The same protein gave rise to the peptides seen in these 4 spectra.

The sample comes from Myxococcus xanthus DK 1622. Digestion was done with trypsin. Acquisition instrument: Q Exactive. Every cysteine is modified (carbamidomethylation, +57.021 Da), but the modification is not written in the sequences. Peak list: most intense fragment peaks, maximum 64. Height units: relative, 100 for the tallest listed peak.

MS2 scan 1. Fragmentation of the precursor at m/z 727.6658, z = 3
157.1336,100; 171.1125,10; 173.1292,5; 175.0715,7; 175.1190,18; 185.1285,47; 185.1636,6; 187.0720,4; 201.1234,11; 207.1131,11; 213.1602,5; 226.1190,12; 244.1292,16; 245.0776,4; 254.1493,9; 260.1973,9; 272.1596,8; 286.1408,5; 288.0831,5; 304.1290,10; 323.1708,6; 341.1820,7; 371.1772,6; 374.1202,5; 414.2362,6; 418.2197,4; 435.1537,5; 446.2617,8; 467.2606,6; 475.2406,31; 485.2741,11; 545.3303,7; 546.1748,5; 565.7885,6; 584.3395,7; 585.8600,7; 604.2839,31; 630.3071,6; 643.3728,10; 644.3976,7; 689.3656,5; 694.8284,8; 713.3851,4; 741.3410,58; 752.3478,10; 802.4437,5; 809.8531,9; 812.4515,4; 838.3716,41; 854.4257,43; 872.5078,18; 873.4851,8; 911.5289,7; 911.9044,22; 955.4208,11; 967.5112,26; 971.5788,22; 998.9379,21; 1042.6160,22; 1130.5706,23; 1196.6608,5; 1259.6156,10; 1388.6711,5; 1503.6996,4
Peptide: ALSSFGDDEEYLLHEGGWR
Certainty: very strong
Explained peaks: 157.13 a(2)+; 741.34 y(6)+; 185.13 b(2)+; 854.43 y(7)+; 838.37 y(14)++; 604.28 y(5)+; 475.24 y(4)+; 967.51 y(8)+; 1130.57 y(9)+; 911.90 y(15)++; 998.94 y(17)++; 175.12 y(1)+; 955.42 y(16)++; 201.12 internal LS; 1259.62 y(10)+; 752.35 y(12)++; 809.85 y(13)++; 254.15 b(3)-H2O+; 272.16 b(3)+; 694.83 y(11)++; 341.18 b(4)-H2O+; 175.07 internal SS; 565.79 y(9)++; 371.18 y(6)++; 630.31 y(10)++; 374.12 internal DEE; 173.13 internal LS-CO; 288.08 internal GDD; 1388.67 y(11)+; 435.15 internal FGDD; 245.08 internal DE; 187.07 internal EG; 418.22 y(3)+
Probably co-isolated: GIDKAVEVVVGELK (2+), giving 171.11 b(2)+; 260.20 y(2)+; 286.14 b(3)+; 414.24 b(4)+; 446.26 y(4)+; 485.27 b(5)+; 545.33 y(5)+; 584.34 b(6)+; 644.40 y(6)+; 713.39 b(7)+; 812.45 b(8)+; 872.51 y(8)+; 971.58 y(9)+; 1042.62 y(10)+

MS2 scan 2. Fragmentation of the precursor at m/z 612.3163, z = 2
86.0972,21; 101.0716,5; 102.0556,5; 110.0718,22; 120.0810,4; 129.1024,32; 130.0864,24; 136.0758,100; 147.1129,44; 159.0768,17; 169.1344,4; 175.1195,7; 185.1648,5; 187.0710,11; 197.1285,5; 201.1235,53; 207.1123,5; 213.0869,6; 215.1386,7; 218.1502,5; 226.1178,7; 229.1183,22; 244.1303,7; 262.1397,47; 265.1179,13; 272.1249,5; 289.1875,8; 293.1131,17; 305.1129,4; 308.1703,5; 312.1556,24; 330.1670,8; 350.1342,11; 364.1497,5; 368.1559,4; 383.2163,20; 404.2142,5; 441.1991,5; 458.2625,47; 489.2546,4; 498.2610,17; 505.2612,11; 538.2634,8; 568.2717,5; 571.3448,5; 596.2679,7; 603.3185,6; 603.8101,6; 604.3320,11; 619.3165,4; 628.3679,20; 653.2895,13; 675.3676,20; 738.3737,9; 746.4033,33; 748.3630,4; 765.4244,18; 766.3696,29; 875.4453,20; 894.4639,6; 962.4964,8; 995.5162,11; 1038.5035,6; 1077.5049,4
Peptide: DLTEHGLPVDK
Certainty: very strong
Explained peaks: 201.12 a(2)+; 458.26 y(4)+; 262.14 y(2)+; 147.11 y(1)+; 129.10 y(1)-H2O+; 766.37 b(7)+; 312.16 b(3)-H2O+; 130.09 y(1)-NH3+; 229.12 b(2)+; 110.07 imm. H; 86.10 imm. L/I; 628.37 y(6)+; 383.22 y(7)++; 765.42 y(7)+; 498.26 y(9)++; 653.29 b(6)+; 995.52 y(9)+; 738.37 a(7)+; 330.17 b(3)+; 962.50 b(9)+; 215.14 internal LT; 244.13 y(2)-H2O+; 596.27 b(5)+; 894.46 y(8)+; 441.20 b(4)-H2O+; 197.13 internal PV; 102.06 imm. E; 571.34 y(5)+; 308.17 internal HGL; 568.27 a(5)+; 748.36 b(7)-H2O+; 489.25 y(9)-H2O++; 368.16 internal TEH; 169.13 internal PV-CO
Probably co-isolated: DAYEAAVTDAAK (2+), giving 187.07 b(2)+; 218.15 y(2)+; 289.19 y(3)+; 350.13 b(3)+; 404.21 y(4)+; 505.26 y(5)+; 604.33 y(6)+; 675.37 y(7)+; 746.40 y(8)+; 875.45 y(9)+; 1038.50 y(10)+

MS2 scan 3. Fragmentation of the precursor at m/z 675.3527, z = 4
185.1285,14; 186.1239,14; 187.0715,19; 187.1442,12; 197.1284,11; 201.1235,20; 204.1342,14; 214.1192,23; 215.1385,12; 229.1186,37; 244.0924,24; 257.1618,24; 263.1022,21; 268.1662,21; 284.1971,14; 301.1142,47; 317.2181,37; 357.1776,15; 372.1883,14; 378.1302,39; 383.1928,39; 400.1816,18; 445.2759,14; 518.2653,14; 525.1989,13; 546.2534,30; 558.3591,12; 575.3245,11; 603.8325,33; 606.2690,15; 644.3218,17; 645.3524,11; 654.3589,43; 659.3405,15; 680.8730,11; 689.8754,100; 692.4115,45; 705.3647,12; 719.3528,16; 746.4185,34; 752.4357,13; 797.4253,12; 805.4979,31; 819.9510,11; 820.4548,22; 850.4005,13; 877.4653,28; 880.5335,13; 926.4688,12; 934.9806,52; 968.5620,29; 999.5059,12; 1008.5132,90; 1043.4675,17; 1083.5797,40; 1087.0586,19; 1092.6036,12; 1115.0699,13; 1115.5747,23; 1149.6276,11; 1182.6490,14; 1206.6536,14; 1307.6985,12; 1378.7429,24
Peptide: GLLDAGGVFDDFIATGGPDKGHLQLGK
Certainty: very strong
Explained peaks: 689.88 y(14)++; 1008.51 y(19)++; 934.98 y(18)++; 301.11 internal DAGG; 654.36 y(13)++; 378.13 internal FDD; 317.22 y(3)+; 229.12 internal LD; 746.42 y(15)++; 603.83 y(12)++; 877.47 y(17)++; 244.09 internal DAG; 1378.74 y(14)+; 214.12 internal GGV; 1115.57 y(22)++ 13C; 263.10 internal FD; 201.12 internal LD-CO; 187.07 internal DA; 357.18 internal LDAG; 204.13 y(2)+; 186.12 y(2)-H2O+; 445.28 y(4)+; 284.20 b(3)+; 1206.65 y(12)+; 185.13 internal IA; 880.53 y(8)+; 525.20 internal FDDF; 1115.07 y(22)++; 752.44 y(7)+; 999.51 y(19)-H2O++; 926.47 y(18)-NH3++; 558.36 y(5)+; 1092.60 y(10)+; 1307.70 y(13)+; 680.87 y(14)-H2O++; 645.35 y(13)-H2O++; 575.32 y(11)++; 1149.63 y(11)+; 819.95 y(16)++

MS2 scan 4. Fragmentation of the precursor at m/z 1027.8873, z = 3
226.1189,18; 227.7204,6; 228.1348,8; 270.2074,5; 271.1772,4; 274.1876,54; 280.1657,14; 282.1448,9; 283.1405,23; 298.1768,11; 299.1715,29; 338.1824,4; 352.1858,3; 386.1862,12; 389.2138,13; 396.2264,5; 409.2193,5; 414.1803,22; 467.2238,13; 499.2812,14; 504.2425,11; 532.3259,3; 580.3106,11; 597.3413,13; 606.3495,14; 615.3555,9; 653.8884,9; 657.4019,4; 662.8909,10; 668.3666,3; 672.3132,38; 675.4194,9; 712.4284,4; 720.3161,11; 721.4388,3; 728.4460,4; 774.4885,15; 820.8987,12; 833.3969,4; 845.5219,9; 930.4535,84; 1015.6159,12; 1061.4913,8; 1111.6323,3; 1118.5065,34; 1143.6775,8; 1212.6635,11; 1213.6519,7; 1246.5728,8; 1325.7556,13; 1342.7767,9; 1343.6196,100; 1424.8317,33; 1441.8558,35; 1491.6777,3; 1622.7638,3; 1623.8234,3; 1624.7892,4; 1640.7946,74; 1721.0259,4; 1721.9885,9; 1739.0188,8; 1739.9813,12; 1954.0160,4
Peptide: QAVQGIAPLHITLVPSLPQGMPLTDDDVR
Certainty: very strong
Explained peaks: 1343.62 y(12)+; 930.45 y(8)+; 1640.79 y(15)+; 274.19 y(2)+; 672.31 y(12)++; 1441.86 b(14)+; 1118.51 y(10)+; 1424.83 b(14)-NH3+; 299.17 b(3)+; 283.14 internal PQG; 414.18 internal PQGM; 226.12 internal PQ; 280.17 internal PSL-H2O; 606.35 b(12)-H2O++; 499.28 b(10)-H2O++; 597.34 b(6)+; 1325.76 b(13)-NH3+; 389.21 y(3)+; 467.22 b(5)-NH3+; 820.90 y(15)++; 580.31 b(6)-NH3+; 720.32 y(6)+; 504.24 y(4)+; 1212.66 b(12)-NH3+; 298.18 internal PSL; 662.89 b(13)-H2O++; 282.14 b(3)-NH3+; 675.42 internal PLHITL; 1342.78 b(13)+; 615.36 b(12)++; 1721.99 b(17)-NH3+; 1739.02 b(17)+; 228.13 internal VQ; 1061.49 y(9)+; 1246.57 y(11)+; 409.22 b(4)-H2O+; 396.23 internal LPQG; 1954.02 y(18)+; 712.43 b(14)-H2O++; 271.18 a(3)+; 1721.03 b(17)-H2O+; 833.40 y(7)+; 1111.63 b(11)-NH3+; 1622.76 y(15)-H2O+; 668.37 b(7)+; 721.44 b(14)++

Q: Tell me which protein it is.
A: Lipoxygenase family protein (MXAN_1744, Q1DBH9).

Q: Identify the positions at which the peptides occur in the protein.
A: QAVQGIAPLHITLVPSLPQGMPLTDDDVR (231-259), GLLDAGGVFDDFIATGGPDKGHLQLGK (412-438), DLTEHGLPVDK (512-522), ALSSFGDDEEYLLHEGGWR (605-623).

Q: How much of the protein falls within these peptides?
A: covered=86; length=675 residues; coverage=13%